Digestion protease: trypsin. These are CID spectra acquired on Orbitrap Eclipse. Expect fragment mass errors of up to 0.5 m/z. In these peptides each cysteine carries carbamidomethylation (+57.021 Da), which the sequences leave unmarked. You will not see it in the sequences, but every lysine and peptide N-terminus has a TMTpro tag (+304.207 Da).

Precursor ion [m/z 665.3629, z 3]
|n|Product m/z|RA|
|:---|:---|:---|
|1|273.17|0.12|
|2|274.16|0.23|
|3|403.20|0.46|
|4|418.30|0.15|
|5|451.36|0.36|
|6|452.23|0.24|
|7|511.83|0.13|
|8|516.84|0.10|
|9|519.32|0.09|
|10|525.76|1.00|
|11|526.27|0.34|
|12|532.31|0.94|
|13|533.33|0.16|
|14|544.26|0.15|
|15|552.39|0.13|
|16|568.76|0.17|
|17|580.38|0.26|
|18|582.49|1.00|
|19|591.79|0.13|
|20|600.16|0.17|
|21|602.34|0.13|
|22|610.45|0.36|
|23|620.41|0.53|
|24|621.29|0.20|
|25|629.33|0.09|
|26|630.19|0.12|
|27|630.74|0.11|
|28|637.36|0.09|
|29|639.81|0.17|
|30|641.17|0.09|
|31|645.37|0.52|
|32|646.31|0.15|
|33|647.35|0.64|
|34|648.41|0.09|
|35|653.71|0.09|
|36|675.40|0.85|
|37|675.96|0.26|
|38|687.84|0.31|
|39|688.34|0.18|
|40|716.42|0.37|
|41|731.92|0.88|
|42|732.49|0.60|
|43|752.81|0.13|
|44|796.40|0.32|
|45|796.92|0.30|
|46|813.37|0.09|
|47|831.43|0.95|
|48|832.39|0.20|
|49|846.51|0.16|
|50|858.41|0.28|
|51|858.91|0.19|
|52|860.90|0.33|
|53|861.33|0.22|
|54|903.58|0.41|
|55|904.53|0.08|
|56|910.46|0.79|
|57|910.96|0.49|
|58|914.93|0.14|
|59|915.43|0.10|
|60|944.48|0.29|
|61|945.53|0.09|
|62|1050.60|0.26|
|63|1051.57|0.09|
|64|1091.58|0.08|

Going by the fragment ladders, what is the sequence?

Charge 3+ and m/z 665.3629 put the neutral mass of the precursor at 1993.067 Da.

We read the y series from the C-terminus, starting from water plus a proton (19.018):
y2 274.16: +255.14 = possibly R + V (order not shown)
y3 403.20: +129.04 = E
y4 532.31: +129.11 = E
y5 645.37: +113.06 = L/I
y6 716.42: +71.05 = A
y7 831.43: +115.01 = D
y8 944.48: +113.05 = L/I
y9 1091.58: +147.10 = F
From the last y ion to the intact peptide (MH+): 902.49 = a stretch that the mass alone does not identify

b series (read from the N-terminus; start 1.007, a proton):
b1 418.30: +417.29 = L/I with the terminal +304.21
b2 519.32: +101.02 = T
b3 620.41: +101.09 = T
b5 846.51: +226.10 = possibly E + P, or L/I + L/I (order not shown)
b6 903.58: +57.07 = G
b7 1050.60: +147.02 = F

These singly charged ions give only part of the sequence: LTT{226.10}GFLDALEE{255.14}. L stands for leucine or isoleucine, which have the same mass.

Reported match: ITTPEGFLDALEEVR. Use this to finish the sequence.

- PE: calculated 226.095, observed 226.10
- VR: calculated 255.170, observed 255.14
The whole peptide comes to 1993.069 Da, against 1993.067 measured.

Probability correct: 99%
Labelled peaks:
274.16  y(2)+
403.20  y(3)+
418.30  b(1)+
516.84  b(7)-H2O++
519.32  b(2)+
525.76  b(7)++
532.31  y(4)+
533.33  y(4)+ isotope
582.49  b(8)++
620.41  b(3)+
621.29  b(3)+ isotope
639.81  b(9)++ or y(11)++
645.37  y(5)+
646.31  y(5)+ isotope
675.40  b(10)++
687.84  y(12)++
716.42  y(6)+
731.92  b(11)++
796.40  b(12)++
831.43  y(7)+
832.39  y(7)+ isotope
846.51  b(5)+
860.90  b(13)++
903.58  b(6)+
904.53  b(6)+ isotope
910.46  b(14)++
944.48  y(8)+
945.53  y(8)+ isotope
1050.60  b(7)+
1051.57  b(7)+ isotope
1091.58  y(9)+